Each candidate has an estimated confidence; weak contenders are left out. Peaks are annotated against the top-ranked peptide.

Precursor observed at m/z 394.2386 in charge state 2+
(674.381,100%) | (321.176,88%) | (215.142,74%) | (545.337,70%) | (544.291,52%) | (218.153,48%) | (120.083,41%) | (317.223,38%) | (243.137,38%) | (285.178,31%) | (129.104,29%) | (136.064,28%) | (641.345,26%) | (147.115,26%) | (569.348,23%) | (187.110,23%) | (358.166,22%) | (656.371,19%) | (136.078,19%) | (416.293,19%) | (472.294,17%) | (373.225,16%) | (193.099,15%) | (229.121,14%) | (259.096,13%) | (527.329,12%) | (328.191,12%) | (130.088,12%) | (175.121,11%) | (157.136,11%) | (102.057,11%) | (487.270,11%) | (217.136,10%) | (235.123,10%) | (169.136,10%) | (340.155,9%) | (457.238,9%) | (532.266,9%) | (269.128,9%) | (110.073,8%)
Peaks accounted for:
y1 +K: 147.12
y2 +A: 218.15
y3 +V: 317.22
y4 +V: 416.29
y5 +E: 545.34
y6 +E: 674.38
b2 +IE: 243.14
y1-H2O: 129.10
y1-NH3: 130.09
y5-H2O: 527.33
y6-H2O: 656.37
a2: 215.14
int. EV: 229.12
int. EE: 259.10
int. EVV: 328.19
int. EEV-H2O: 340.16
int. EEV: 358.17
int. EEVV: 457.24
imm(E): 102.06
Candidate sequences:
- IEEVVAK (prob. 90%)
Calculated monoisotopic mass: 786.4487 Da

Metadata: Sample conditions: material: bacterial cells; medium: meat simulation medium; time: exponential growth phase. The enzyme used for digestion was trypsin. Fragmentation: HCD; instrument: Q Exactive HF-X.